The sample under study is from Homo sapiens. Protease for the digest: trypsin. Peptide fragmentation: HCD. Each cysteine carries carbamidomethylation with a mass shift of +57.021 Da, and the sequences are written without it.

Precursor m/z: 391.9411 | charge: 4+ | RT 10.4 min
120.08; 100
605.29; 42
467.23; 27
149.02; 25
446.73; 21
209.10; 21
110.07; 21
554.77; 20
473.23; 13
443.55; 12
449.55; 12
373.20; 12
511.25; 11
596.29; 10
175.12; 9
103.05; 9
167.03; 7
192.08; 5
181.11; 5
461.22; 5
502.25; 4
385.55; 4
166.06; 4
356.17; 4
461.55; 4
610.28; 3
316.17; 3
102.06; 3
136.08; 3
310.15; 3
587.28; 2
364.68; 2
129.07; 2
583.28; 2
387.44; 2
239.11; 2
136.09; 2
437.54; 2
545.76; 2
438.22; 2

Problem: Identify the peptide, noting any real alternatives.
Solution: {"FAHTSEFNYHRR": "very high"}

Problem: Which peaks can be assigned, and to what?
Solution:
120.08,imm. F
605.29,y9++
446.73,y6++
209.10,internal AH
110.07,imm. H
554.77,y8++
473.23,y11+++
449.55,y10+++
373.20,y5++
511.25,y7++
596.29,y9-H2O++
175.12,y1
181.11,internal AH-CO
502.25,y7-H2O++
356.17,b3
316.17,y4++
102.06,imm. E
136.08,imm. Y
310.15,internal AHT
364.68,y5-NH3++
387.44,precursor-H2O++++
239.11,internal HT
545.76,y8-H2O++
438.22,y6-NH3++

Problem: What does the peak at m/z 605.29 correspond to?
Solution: m/z 605.29 is y9++: the last 9 residues (TSEFNYHRR), charge 2+.